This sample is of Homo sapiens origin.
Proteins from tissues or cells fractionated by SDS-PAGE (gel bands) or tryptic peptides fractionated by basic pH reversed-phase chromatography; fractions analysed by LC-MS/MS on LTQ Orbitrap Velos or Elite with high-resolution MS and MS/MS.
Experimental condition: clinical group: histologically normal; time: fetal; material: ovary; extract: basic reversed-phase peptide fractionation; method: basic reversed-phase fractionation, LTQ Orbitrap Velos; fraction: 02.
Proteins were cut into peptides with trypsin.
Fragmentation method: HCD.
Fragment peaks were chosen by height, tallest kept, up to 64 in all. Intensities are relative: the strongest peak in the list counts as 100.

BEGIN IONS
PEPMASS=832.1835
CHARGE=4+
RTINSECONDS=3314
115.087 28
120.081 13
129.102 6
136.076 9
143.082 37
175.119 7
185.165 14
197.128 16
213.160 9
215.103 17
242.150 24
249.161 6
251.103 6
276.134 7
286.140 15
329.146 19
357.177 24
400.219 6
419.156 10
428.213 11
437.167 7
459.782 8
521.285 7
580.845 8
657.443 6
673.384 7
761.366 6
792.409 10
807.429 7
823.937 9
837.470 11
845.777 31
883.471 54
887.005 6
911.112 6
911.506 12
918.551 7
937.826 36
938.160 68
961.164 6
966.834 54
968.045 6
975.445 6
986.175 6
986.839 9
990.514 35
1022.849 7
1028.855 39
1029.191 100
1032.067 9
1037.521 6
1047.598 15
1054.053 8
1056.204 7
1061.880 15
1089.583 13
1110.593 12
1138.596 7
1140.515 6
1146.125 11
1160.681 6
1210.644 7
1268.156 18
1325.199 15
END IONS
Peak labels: 175.119 y1 +R; 657.443 y5; 918.551 y7 +NF; 459.782 y7 2+; 1047.598 y8 +E; 1160.681 y9 +I; 580.845 y9 2+; 673.384 y11 2+ +NA; 837.470 y14 2+ +KEA; 1032.067 y17 2+ +ELF; 1089.583 y18 2+ +D; 1146.125 y19 2+ +I; 1210.644 y20 2+ +E; 807.429 y20 3+; 1268.156 y21 2+ +D; 845.777 y21 3+; 883.471 y22 3+ +I; 937.826 y23 3+ +Y; 966.834 y24 3+ +S; 990.514 y25 3+ +A; 1028.855 y26 3+ +D; 1061.880 y27 3+ +V; 143.082 b2 +AA; 242.150 b3 +V; 357.177 b4 +D; 428.213 b5 +A; 115.087 a2; 400.219 a5; 215.103 int VD; 251.103 int SY; 286.140 int AVD; 437.167 int DASY; 120.081 imm. F; 136.076 imm. Y; 938.160 y23 3+ iso1; 1029.191 y26 3+ iso1
Peptide call: AAVDASYIDEIDELFKEANAIENFLIQKR
Estimated probability: 0.99
Competing matches: n/a
Elemental formula: C149H233N37O49; Precursor mass error: +5.1 ppm; Matched intensity: 76%; Backbone bonds with an ion: 18 of 28; Protein's organism: Homo sapiens; Residues the ladder does not order: E13-F15, K16-A18, N19-A20, N23-F24, L25-K28